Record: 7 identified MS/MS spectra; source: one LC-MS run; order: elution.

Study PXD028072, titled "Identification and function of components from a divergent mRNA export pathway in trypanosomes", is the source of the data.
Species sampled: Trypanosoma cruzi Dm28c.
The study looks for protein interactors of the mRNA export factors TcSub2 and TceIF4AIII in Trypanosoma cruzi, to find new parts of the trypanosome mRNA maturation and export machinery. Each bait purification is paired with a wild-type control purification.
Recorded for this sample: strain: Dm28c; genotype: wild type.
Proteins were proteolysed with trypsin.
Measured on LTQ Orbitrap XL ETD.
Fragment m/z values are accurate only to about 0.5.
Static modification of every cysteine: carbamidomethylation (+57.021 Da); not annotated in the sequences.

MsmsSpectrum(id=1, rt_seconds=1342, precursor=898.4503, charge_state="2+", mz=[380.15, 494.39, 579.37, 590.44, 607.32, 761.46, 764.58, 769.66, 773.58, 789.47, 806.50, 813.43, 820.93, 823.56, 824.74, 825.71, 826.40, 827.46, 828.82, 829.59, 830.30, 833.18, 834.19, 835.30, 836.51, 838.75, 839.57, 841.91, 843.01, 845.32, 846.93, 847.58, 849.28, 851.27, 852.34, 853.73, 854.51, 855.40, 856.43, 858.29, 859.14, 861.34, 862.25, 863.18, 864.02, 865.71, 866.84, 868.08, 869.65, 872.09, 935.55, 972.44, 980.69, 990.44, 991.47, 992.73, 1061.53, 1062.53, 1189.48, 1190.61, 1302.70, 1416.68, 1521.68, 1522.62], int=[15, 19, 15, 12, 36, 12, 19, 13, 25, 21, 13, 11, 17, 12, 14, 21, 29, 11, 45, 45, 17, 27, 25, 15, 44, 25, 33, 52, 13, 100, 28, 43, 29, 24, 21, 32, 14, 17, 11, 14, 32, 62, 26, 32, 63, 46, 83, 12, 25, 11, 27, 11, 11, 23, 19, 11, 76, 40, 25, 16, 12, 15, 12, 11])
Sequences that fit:
1) IHENLKAEGSGQQEQK	0.99
Calculated monoisotopic mass: 1794.8860 Da
Share of listed intensity explained: 33%
Bonds covered: 9 of 15
Precursor neutral mass: 1794.886 Da
Fragment assignments:
| m/z | ion |
|---|---|
| 1061.53 | y10 |
| 861.34 | y8 |
| 841.91 | y15^2 |
| 1062.53 | y10+i |
| 607.32 | b5 |
| 935.55 | b8 |
| 862.25 | y8+i |
| 1189.48 | y11 |
| 773.58 | y14^2 |
| 990.44 | y9 |
| 789.47 | b7-NH3 |
| 494.39 | b4 |
| 1190.61 | y11+i |
| 380.15 | b3 |
| 579.37 | a5 |
| 1416.68 | y13 |
| 806.50 | b7 |
| 1521.68 | b14 |
| 590.44 | b5-NH3 |
| 1302.70 | y12 |
| 1522.62 | b14+i |
| 972.44 | y9-H2O |

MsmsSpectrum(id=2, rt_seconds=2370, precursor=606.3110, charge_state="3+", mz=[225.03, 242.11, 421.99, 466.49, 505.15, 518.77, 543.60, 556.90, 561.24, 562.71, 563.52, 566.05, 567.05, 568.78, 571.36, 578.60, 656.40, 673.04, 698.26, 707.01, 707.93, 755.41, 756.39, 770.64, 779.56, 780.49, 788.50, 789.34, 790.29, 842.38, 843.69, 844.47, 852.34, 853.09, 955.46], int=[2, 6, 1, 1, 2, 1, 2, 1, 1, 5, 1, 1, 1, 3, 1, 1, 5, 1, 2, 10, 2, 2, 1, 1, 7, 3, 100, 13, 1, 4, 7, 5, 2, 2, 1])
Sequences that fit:
1) LQYTINELSSNQHAAK	0.90
Calculated monoisotopic mass: 1815.9115 Da
Share of listed intensity explained: 68%
Bonds covered: 5 of 15
Source protein: ATP-dependent RNA helicase (TCDM_04530, V5BGH6)
Precursor neutral mass: 1815.911 Da
Fragment assignments:
| m/z | ion |
|---|---|
| 788.50 | y14^2 |
| 707.01 | y13^2 |
| 779.56 | y14-H2O^2 |
| 242.11 | b2 |
| 656.40 | y12^2 |
| 842.38 | y8 |
| 568.78 | y15^3 |
| 852.34 | y15^2 |

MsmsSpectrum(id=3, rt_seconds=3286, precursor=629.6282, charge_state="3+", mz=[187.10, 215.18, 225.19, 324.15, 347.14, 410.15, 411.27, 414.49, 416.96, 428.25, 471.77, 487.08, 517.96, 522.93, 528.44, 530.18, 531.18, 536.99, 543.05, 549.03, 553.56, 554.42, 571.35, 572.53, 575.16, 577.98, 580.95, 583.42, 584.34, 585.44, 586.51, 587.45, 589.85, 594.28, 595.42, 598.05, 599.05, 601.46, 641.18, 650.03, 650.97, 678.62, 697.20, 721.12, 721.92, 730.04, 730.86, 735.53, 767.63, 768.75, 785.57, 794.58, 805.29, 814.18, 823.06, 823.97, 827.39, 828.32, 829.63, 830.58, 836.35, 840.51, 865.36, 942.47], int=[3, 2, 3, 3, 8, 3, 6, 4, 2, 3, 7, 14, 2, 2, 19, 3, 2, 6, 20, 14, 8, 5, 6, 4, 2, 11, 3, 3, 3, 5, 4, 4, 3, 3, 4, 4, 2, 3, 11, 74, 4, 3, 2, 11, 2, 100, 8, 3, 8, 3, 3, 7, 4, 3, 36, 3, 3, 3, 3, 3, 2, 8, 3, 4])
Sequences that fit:
1) ELGECGSVLDWSHIER	0.99
Calculated monoisotopic mass: 1885.8629 Da
Share of listed intensity explained: 63%
Bonds covered: 8 of 15
Source protein: aspartate transaminase (TCDM_00869, V5BVY2)
Precursor neutral mass: 1885.863 Da
Fragment assignments:
| m/z | ion |
|---|---|
| 730.04 | y12^2 |
| 650.03 | y11^2 |
| 823.06 | y14^2 |
| 543.05 | y14-H2O^3 |
| 528.44 | y8^2 |
| 549.03 | y14^3 |
| 487.08 | y12^3 |
| 721.12 | y12-H2O^2 |
| 577.98 | y9^2 |
| 641.18 | y5 or y11-H2O^2 |
| 794.58 | y13^2 |
| 942.47 | y7 |
| 827.39 | y6 |
| 225.19 | b2-H2O |

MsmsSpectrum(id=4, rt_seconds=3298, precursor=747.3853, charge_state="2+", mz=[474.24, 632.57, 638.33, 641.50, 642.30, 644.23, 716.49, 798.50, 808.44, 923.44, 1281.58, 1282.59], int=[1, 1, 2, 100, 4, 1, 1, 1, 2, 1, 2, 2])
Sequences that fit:
1) LVPGGFDAVYDGVGK	0.90
Calculated monoisotopic mass: 1492.7562 Da
Share of listed intensity explained: 89%
Bonds covered: 2 of 14
Source protein: Quinone oxidoreductase (TCDM_00376, V5BXF0)
Precursor neutral mass: 1492.756 Da
Fragment assignments:
| m/z | ion |
|---|---|
| 641.50 | y13^2 |
| 1281.58 | y13 |
| 638.33 | y6 |
| 1282.59 | y13+i |

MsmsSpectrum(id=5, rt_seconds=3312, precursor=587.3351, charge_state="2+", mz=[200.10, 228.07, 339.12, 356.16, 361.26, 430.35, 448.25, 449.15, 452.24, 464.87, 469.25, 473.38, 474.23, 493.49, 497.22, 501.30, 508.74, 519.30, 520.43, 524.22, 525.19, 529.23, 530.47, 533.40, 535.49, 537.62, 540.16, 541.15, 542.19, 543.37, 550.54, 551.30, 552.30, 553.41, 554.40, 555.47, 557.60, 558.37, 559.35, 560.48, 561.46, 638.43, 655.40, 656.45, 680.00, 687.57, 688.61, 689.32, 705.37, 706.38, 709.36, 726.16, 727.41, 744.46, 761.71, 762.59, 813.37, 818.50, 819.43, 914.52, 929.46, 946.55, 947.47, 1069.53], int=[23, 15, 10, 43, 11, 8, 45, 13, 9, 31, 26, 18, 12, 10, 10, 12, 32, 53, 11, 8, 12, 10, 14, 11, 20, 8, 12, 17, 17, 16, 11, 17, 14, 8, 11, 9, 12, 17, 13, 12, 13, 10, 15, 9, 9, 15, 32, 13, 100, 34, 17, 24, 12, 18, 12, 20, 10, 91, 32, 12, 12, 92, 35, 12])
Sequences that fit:
1) NLQLWASTLK	0.99
Calculated monoisotopic mass: 1172.6554 Da
Share of listed intensity explained: 56%
Bonds covered: 8 of 9
Source protein: Clathrin heavy chain (TCDM_03193, V5BJW2)
Precursor neutral mass: 1172.656 Da
Fragment assignments:
| m/z | ion |
|---|---|
| 705.37 | y6 |
| 946.55 | y8 |
| 818.50 | y7 |
| 519.30 | y5 |
| 448.25 | y4 |
| 356.16 | b3 |
| 947.47 | y8+i |
| 706.38 | y6+i |
| 819.43 | y7+i |
| 469.25 | b4 |
| 200.10 | a2 |
| 709.36 | b6-NH3 |
| 228.07 | b2 |
| 655.40 | b5 |
| 530.47 | y9^2 |
| 449.15 | y4+i |
| 501.30 | y5-H2O |
| 914.52 | b8 |
| 929.46 | y8-NH3 |
| 520.43 | y5+i |
| 361.26 | y3 |
| 339.12 | b3-NH3 |
| 813.37 | b7 |
| 452.24 | b4-NH3 |

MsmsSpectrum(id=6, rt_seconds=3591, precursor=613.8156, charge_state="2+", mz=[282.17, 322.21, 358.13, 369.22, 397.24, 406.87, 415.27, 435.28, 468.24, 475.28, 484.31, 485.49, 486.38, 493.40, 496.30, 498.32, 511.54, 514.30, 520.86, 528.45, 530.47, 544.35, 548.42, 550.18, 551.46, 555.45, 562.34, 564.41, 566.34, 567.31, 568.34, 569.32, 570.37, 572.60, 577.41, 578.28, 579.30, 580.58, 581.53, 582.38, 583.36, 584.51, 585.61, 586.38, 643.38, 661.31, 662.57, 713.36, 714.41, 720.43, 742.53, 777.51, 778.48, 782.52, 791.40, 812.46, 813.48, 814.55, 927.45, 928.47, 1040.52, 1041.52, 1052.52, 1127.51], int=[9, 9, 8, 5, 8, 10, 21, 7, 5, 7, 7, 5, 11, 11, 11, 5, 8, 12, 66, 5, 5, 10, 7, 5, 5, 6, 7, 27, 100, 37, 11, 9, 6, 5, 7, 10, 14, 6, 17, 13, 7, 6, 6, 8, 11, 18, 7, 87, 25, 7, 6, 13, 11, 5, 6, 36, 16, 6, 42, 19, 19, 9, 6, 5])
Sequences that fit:
1) VSLDVM(ox)PFFR	0.99
Calculated monoisotopic mass: 1225.6165 Da
Share of listed intensity explained: 66%
Bonds covered: 8 of 9
Source protein: Oxidoreductase (TCDM_04274, V5B1P3)
Precursor neutral mass: 1225.617 Da
Fragment assignments:
| m/z | ion |
|---|---|
| 566.34 | y4 |
| 713.36 | y5 |
| 520.86 | y8^2 |
| 927.45 | y7 |
| 567.31 | y4+i |
| 812.46 | y6 |
| 564.41 | y9^2 |
| 714.41 | y5+i |
| 415.27 | b4 |
| 1040.52 | y8 |
| 928.47 | y7+i |
| 661.31 | b6 |
| 813.48 | y6+i |
| 514.30 | b5 |
| 496.30 | b5-H2O |
| 643.38 | b6-H2O |
| 406.87 | y6^2 |
| 1041.52 | y8+i |
| 322.21 | y2 |
| 282.17 | b3-H2O |
| 397.24 | b4-H2O |
| 1052.52 | b9 |
| 1127.51 | y9 |

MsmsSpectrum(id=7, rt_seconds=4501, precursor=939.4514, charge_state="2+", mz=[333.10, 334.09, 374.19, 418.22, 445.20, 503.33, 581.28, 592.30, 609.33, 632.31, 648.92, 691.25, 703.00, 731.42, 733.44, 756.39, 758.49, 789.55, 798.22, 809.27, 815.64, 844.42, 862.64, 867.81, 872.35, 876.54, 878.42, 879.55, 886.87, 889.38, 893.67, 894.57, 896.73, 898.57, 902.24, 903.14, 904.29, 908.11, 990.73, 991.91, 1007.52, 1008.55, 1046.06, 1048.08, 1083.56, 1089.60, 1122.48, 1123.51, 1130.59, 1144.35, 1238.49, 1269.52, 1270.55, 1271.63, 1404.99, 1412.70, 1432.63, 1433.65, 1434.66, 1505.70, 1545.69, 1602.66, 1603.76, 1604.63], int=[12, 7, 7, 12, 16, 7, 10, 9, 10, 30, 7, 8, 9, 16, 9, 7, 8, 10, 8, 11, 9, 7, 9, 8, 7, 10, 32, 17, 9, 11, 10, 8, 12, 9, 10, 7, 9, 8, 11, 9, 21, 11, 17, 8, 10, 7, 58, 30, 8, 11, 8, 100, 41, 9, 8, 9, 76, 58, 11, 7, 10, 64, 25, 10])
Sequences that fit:
1) FQGLYFDEFVEELGGK	0.99
Calculated monoisotopic mass: 1876.8883 Da
Share of listed intensity explained: 64%
Bonds covered: 11 of 15
Source protein: Flagellar attachment zone protein 1 (TCDM_07343, V5BAB9)
Precursor neutral mass: 1876.888 Da
Fragment assignments:
| m/z | ion |
|---|---|
| 1269.52 | y11 |
| 1432.63 | y12 |
| 1602.66 | y14 |
| 1122.48 | y10 |
| 1433.65 | y12+i |
| 1270.55 | y11+i |
| 878.42 | y8 |
| 632.31 | y6 |
| 1123.51 | y10+i |
| 1603.76 | y14+i |
| 1007.52 | y9 |
| 879.55 | y8+i |
| 731.42 | y7 |
| 418.22 | a4 |
| 333.10 | b3 |
| 1008.55 | y9+i |
| 581.28 | a5 |
| 609.33 | b5 |
| 1545.69 | y13 |
| 592.30 | b5-NH3 |
| 1130.59 | b9-NH3 |
| 756.39 | b6 |
| 503.33 | y5 |
| 374.19 | y4 |